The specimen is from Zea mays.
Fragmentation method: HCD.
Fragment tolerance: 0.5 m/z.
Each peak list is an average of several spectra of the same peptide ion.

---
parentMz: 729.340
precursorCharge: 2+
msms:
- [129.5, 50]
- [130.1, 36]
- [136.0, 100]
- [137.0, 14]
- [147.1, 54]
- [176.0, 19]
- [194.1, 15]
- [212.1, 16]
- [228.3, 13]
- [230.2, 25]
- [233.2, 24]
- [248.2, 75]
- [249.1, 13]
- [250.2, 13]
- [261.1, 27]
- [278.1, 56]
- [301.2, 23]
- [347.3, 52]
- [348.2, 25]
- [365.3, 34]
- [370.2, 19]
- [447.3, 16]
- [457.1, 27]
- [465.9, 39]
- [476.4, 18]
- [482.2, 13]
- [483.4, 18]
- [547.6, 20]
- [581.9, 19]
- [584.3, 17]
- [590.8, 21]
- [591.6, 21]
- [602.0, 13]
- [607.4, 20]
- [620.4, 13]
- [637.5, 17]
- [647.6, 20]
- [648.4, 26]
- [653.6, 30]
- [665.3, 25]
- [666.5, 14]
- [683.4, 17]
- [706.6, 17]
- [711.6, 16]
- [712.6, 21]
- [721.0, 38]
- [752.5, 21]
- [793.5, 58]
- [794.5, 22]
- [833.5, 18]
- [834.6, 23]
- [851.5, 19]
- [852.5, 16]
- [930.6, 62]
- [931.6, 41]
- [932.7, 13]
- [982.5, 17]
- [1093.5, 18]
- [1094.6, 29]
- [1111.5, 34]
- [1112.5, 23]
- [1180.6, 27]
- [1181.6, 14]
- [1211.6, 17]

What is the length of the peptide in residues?
Residue count: 12.

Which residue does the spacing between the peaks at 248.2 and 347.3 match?
Peak-to-peak difference 99.1; matches valine (V), residue mass 99.1.

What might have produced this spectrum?
1) YNSYHSVMEVTK, probability 0.99

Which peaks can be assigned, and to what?
y1-NH3 at 130.1 | y1 at 147.1 | y2-H2O at 230.2 | y2 at 248.2 | a2 at 250.2 | b2-NH3 at 261.1 | b2 at 278.1 | y3 at 347.3 | b3 at 365.3 | y8++ at 465.9 | y4 at 476.4 | y10++ at 590.8 | y5 at 607.4 | b5 at 665.3 | b5 isotope at 666.5 | b6 at 752.5 | y7 at 793.5 | y7 isotope at 794.5 | b7 at 851.5 | y8 at 930.6 | y8 isotope at 931.6 | b8 at 982.5 | y9 at 1093.5 | b9 at 1111.5 | b9 isotope at 1112.5 | y10 at 1180.6 | y10 isotope at 1181.6

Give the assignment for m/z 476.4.
m/z 476.4: y4, the last 4 residues (EVTK), charge 1+.

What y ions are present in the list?
y1, y2, y3, y4, y5, y7, y8, y9 and y10.